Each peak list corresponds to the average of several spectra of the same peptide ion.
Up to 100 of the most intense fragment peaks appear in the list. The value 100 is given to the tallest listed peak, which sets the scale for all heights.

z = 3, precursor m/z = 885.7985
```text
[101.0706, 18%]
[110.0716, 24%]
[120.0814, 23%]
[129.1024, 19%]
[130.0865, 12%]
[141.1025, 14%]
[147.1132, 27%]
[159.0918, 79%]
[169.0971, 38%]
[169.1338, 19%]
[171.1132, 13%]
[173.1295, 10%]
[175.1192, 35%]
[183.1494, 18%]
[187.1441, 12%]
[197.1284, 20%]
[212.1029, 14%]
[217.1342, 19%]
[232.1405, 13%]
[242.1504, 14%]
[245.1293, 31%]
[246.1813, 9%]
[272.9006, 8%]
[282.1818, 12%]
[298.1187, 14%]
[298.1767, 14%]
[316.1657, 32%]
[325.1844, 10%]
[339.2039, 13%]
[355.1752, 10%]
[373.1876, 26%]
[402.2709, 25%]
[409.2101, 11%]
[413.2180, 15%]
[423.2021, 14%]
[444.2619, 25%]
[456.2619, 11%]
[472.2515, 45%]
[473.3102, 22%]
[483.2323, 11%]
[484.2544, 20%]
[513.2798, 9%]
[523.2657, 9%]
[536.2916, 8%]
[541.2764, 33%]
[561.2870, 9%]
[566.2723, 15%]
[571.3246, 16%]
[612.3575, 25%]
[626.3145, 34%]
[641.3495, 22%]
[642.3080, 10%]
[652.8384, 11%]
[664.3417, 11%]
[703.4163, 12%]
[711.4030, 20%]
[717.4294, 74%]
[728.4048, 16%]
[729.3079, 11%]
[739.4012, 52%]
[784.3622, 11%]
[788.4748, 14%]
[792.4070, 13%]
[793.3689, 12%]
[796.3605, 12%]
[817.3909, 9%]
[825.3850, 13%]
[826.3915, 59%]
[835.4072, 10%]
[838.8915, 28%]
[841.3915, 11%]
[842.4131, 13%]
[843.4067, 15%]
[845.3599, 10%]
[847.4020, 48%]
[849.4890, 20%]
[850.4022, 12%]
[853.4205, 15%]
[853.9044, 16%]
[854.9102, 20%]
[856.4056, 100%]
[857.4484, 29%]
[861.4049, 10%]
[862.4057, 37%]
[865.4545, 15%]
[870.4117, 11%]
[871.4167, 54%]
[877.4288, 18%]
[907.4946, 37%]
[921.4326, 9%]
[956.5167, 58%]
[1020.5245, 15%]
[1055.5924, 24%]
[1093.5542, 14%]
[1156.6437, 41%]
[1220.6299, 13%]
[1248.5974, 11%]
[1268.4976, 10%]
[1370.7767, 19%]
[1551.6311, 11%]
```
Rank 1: VPLSNDIPAWQTLTVVEQQLTM(ox)R
Confidence: 0.99
Modifications: oxidation on M22
Elemental formula: C117H191N31O37S
Theoretical neutral mass: 2654.3738 Da
Intensity explained: 29%
Bond coverage: 13 of 22
Source protein: Ribonucleoside-diphosphate reductase 2 subunit beta (nrdF, P37146)
Location: 36-58
Order not shown by the fragments: V1-P2, L3-D6, P8-A9, Q11-L13, T14-V15, T21-M22
Fragment assignments:
175.12 → y1 +R
423.20 → y3 +TM(ox)
212.10 → y3 2+
536.29 → y4 +L
664.34 → y5 +Q
792.41 → y6 +Q
921.43 → y7 +E
1020.52 → y8 +V
1220.63 → y10 +TV
197.13 → b2 +VP
626.31 → b6
739.40 → b7 +I
907.49 → b9 +PA
1093.55 → b10 +W
728.40 → y6-CH4SO
857.45 → y7-CH4SO
956.52 → y8-CH4SO
1055.59 → y9-CH4SO
1156.64 → y10-CH4SO
1370.78 → y12-CH4SO
169.13 → a2
711.40 → a7
101.07 → imm. Q
159.09 → imm. W

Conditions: The sample was prepared from Escherichia coli. Peptide fragmentation: HCD.